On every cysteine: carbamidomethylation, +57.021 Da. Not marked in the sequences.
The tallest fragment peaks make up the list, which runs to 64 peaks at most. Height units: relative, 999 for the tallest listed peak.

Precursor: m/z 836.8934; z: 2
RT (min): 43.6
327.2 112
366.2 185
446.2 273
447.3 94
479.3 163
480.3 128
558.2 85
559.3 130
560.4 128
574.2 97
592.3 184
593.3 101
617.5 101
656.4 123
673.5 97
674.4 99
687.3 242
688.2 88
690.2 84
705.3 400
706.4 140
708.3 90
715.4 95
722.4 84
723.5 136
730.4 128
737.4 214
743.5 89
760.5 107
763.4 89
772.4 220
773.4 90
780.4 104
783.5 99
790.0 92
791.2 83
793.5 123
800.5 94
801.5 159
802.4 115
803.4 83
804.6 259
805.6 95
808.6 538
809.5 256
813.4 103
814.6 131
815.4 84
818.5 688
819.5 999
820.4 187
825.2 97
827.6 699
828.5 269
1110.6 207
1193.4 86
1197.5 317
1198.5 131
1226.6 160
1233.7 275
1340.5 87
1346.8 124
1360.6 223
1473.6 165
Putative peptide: AQLYSGDETDLFWK
Match confidence: almost certain
PTMs: none
Elemental formula: C77H109N17O25
Mass error: -3.5 ppm
Intensity explained: 22%
Backbone bonds with an ion: 8 of 13
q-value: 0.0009
Observed mass: 1671.772 Da
Peaks accounted for:
ion	m/z
a6	592.3
y5	708.3
y12++	737.4
y13++	801.5
prec-H2O++	827.6
y9	1110.6
b11	1193.4
y10	1197.5
y10 isotope	1198.5
b12	1340.5
y11	1360.6
y12	1473.6

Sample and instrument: The sample: run type: standard; material: synthetic tryptic peptide pool. Fragmentation by CID; spectra measured on Orbitrap Fusion ETD. Expect fragment mass errors of up to 0.5 m/z. These are synthetic peptides, not a digest.